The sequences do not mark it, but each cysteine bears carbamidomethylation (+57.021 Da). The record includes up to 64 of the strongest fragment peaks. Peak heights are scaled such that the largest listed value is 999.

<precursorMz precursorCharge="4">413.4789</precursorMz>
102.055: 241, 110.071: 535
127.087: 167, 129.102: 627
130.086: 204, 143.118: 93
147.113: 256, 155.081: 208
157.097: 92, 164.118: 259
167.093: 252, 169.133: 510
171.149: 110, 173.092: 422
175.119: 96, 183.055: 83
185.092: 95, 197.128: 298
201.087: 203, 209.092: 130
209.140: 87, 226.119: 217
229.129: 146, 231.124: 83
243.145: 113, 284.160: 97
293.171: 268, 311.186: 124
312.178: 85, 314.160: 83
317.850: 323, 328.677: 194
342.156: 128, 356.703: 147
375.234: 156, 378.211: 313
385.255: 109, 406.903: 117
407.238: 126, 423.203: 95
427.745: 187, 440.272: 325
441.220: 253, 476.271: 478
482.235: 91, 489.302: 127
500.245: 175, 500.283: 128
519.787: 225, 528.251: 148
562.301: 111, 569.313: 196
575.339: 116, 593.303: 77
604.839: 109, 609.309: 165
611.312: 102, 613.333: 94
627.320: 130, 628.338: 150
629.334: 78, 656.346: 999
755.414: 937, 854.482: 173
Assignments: 147.113 -> y1, 440.272 -> y3, 569.313 -> y4, 656.346 -> y5, 328.677 -> y5^2, 755.414 -> y6, 378.211 -> y6^2, 854.482 -> y7, 427.745 -> y7^2, 476.271 -> y8^2, 317.850 -> y8^3, 519.787 -> y9^2, 604.839 -> y11^2, 201.087 -> b2, 500.245 -> b5, 613.333 -> b6, 129.102 -> y1-18, 130.086 -> y1-17, 482.235 -> b5-18, 173.092 -> a2, 157.097 -> internal-SP-28, 169.133 -> internal-PV-28, 185.092 -> internal-SP, 197.128 -> internal-PV, 243.145 -> internal-NK, 284.160 -> internal-SPV, 102.055 -> Imm-E, 110.071 -> Imm-H
Best candidate: AENKGISPVVSEHRK (prob. 0.99)
Mods: none | Elemental formula: C70H119N23O23 | Monoisotopic mass: 1649.8849 Da | Precursor error: +1.0 ppm | Cleavages seen: 11 of 14 | Protein match: Ataxin-2 (ATXN2, Q99700) | Precursor neutral mass: 1649.886 Da

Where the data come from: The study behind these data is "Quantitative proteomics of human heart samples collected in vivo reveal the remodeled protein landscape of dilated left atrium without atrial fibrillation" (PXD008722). The material is from Homo sapiens. For digestion, trypsin was used. Spectra from Q Exactive, fragmentation method HCD.